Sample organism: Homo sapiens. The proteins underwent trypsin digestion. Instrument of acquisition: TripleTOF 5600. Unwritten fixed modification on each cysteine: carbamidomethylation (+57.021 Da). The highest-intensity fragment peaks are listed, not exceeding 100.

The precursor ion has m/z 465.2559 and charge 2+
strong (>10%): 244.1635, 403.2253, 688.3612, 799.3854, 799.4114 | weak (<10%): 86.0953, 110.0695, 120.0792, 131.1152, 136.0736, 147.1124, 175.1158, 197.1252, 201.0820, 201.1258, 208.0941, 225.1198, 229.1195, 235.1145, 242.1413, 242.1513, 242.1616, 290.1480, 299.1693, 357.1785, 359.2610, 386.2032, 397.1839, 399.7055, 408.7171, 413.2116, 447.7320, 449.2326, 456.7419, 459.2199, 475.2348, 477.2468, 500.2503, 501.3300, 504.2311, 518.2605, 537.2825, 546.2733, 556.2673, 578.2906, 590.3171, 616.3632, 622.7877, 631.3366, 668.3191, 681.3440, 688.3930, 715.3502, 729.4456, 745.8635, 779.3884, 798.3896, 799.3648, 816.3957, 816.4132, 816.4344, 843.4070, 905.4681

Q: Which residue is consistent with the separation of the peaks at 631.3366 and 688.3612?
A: Gap 57.0246: glycine (G), residue mass 57.0215.

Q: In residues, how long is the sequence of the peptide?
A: Peptide length = 8 residues.

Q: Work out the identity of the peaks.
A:
86.0953: imm. L/I
175.1158: y1
225.1198: b2-NH3
229.1195: internal ID
242.1513: b2
290.1480: y2
299.1693: b3
386.2032: y3-NH3
399.7055: y7-H2O 2+
403.2253: y3
408.7171: y7 2+
456.7419: precursor-NH3 2+
500.2503: y4-H2O
518.2605: y4
631.3366: y5
688.3612: y6
799.3854: y7-NH3
816.4132: y7

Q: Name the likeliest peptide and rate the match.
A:
1) LQGIDLDR, probability 0.99